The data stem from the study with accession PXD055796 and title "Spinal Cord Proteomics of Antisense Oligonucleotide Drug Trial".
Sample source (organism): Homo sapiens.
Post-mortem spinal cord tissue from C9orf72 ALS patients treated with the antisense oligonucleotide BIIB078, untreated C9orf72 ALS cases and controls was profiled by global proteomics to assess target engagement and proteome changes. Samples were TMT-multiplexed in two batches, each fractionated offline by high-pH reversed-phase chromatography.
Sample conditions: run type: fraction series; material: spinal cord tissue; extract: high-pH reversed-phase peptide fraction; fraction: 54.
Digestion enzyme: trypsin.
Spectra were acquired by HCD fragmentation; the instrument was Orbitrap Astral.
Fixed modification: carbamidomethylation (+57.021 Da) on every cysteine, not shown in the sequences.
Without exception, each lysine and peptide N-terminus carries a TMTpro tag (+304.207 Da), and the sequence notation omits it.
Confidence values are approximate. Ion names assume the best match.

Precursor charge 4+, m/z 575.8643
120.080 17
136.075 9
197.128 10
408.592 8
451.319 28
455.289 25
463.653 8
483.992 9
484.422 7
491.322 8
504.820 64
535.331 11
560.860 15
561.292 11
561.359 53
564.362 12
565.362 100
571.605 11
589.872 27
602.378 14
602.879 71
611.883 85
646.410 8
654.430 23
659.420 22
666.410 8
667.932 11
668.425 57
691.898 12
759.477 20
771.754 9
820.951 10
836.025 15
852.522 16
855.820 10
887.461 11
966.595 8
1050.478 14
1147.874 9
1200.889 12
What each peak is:
  451.319 y1
  455.289 b3^2+
  504.820 b4^2+
  561.359 b5^2+
  565.362 y2
  571.605 precursor-NH3^4+
  602.879 b6-H2O^2+
  611.883 b6^2+
  659.420 b7-H2O^2+
  668.425 b7^2+
  759.477 b9-H2O^2+
  852.522 y5
Assignment: KGDVLTLLSSINK
Posterior probability: 99%
Mods: only the fixed ones
Chemical formula: C85[13C]21H185N19[15N]6O29
Calculated monoisotopic mass: 2299.4297 Da
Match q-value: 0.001
Species: Homo sapiens
Precursor neutral mass: 2299.428 Da
Order not fixed by the main ion series: K1-D3, S9-I11